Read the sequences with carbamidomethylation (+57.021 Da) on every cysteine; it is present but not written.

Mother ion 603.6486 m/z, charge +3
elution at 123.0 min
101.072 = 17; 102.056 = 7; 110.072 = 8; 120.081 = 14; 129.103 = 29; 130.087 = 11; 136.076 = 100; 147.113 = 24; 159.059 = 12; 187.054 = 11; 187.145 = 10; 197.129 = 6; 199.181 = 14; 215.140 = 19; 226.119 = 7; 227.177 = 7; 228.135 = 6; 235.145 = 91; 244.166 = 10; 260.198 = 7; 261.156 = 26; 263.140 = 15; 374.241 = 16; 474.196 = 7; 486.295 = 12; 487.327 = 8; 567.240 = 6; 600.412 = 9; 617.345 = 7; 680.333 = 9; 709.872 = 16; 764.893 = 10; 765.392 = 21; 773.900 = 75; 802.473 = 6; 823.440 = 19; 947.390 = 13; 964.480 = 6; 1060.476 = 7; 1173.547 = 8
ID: YVQMREEASDLLLNK
Conf.: 99%
Elemental formula: C78H129N21O26S; Calculated mass: 1807.9138 Da; Error: +5.6 ppm; Explained intensity: 76%; Bonds covered: 9 of 14; Protein match: Unconventional myosin-Ie (MYO1E, Q12965); Order not shown by the fragments: M4-A8, S9-D10
Matched peaks: [(101.072, "Imm-Q"), (102.056, "Imm-E"), (129.103, "y1-H2O"), (130.087, "y1-NH3"), (136.076, "Imm-Y"), (147.113, "y1"), (199.181, "int(LL-CO)"), (227.177, "int(LL)"), (228.135, "int(VQ)"), (235.145, "a2"), (244.166, "y4^2"), (261.156, "y2"), (263.140, "b2"), (374.241, "y3"), (487.327, "y4"), (600.412, "y5"), (709.872, "y12^2"), (764.893, "y13-H2O^2"), (765.392, "y13-NH3^2"), (773.900, "y13^2"), (802.473, "y7"), (823.440, "y14^2")]

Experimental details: The sample was obtained from Homo sapiens. The protein sample was treated with trypsin for digestion. MS2 fragmentation method: HCD.